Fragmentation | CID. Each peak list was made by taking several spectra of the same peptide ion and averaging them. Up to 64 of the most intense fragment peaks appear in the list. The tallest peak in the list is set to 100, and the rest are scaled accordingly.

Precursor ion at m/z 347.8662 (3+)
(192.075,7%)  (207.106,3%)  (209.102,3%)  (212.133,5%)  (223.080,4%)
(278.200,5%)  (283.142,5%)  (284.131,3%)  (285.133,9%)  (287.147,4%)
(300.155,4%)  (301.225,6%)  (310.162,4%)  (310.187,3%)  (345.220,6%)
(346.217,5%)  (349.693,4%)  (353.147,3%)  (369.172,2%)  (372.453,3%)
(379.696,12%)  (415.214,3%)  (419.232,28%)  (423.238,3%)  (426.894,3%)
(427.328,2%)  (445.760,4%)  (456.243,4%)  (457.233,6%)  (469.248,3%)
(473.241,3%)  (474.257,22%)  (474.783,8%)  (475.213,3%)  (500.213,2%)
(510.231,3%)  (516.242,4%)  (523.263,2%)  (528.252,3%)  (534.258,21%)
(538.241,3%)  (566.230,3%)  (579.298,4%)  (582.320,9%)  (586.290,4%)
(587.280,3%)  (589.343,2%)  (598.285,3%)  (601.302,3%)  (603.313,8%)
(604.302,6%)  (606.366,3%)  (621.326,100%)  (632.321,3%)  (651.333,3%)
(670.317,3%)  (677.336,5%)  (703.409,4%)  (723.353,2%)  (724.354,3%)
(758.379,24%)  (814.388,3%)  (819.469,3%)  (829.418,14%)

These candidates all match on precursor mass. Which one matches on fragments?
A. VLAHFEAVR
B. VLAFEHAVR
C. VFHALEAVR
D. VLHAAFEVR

VLAHFEAVR (A).

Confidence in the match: very strong
Ion assignments: 209.102 -> int. AH; 285.133 -> int. HF; 300.155 -> int. EAV; 345.220 -> y3; 379.696 -> y6++; 415.214 -> y7++; 456.243 -> y4-H2O; 457.233 -> y4-NH3; 469.248 -> int. LAHF; 474.257 -> y4; 603.313 -> y5-H2O; 604.302 -> y5-NH3; 621.326 -> y5; 758.379 -> y6; 829.418 -> y7